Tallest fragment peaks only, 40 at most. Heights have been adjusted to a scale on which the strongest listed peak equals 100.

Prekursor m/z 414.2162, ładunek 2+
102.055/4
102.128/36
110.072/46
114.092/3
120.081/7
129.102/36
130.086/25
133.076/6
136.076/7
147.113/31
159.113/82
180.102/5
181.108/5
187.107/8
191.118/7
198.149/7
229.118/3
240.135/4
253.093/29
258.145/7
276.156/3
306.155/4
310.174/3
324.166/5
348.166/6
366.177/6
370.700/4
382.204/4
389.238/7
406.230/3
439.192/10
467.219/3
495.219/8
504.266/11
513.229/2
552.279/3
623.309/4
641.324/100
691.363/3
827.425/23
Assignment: SVHDLEK
Probability: 0.99
Modifications: none | Molecular formula: C35H58N10O13 | Monoisotopic mass: 826.4185 Da | Precursor mass error: -0.8 ppm | Matched intensity: 81% | Backbone bonds with an ion: 6 of 6 | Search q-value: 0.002 | Species: Danio rerio | Stretches of unproven order: none
What each peak is:
y5 641.324
a2 159.113
imm(H) 110.072
y1-H2O 129.102
y1 147.113
internal-HD 253.093
y1-NH3 130.086
prec 827.425
y4 504.266
b4 439.192
b2 187.107
internal-HDLE 495.219
y3 389.238
y2-H2O 258.145
internal-HDL 366.177
b3 324.166
b3-H2O 306.155
y6^2+ 370.700
y5-H2O 623.309
imm(E) 102.055
b5 552.279
y2 276.156
internal-DL 229.118

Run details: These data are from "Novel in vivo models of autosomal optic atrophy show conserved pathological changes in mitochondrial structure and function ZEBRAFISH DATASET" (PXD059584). This sample is of Danio rerio origin. 25 larval heads lysed in LYSE buffer with beads and sonication; iST kit (PreOmics) digestion; C18 nano-LC (Ultimate 3000 RSLCnano) on Q Exactive, HCD; MaxQuant label-free quantification. The sample: material: larval heads. Peptides were generated by digestion with trypsin. Instrument for these spectra: Q Exactive. Note that fragments of known charge are reported as if singly charged.